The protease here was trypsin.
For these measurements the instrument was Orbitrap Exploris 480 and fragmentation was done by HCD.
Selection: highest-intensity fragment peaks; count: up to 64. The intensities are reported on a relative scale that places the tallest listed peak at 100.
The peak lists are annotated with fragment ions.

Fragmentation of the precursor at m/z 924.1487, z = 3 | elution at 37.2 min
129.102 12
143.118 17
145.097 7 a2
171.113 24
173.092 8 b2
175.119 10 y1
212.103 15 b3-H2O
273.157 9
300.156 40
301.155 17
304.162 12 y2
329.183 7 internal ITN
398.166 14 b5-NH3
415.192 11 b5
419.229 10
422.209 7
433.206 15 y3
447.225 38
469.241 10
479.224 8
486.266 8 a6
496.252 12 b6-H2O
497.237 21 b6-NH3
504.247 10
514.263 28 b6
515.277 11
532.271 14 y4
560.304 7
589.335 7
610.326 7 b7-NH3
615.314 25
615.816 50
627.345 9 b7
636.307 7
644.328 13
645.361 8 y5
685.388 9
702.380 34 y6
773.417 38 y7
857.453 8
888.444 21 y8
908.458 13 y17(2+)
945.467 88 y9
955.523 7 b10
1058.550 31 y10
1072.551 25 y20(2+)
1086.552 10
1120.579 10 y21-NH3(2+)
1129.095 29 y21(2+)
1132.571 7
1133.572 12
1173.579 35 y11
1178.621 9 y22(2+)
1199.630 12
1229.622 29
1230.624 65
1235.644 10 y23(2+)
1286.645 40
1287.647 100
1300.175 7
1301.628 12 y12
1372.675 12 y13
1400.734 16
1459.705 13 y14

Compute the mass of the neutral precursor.
First m/z − 1.00728, then × 3: 2769.424 Da.

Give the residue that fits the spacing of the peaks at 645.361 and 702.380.
Gap: 57.019 | Match: glycine (G) | Residue mass: 57.021

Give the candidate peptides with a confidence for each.
ATGANVITNIKDLSAQDLGDAGLVEER (confidence 0.99)
Likely co-fragmented peptide: GIEFIGPPTNAIDVMGSK (2+), giving 171.11 (b2) | 300.16 (b3) | 422.21 (y4) | 447.23 (b4) | 636.31 (y6) | 1132.57 (y11) | 1229.62 (y12) | 1286.65 (y13)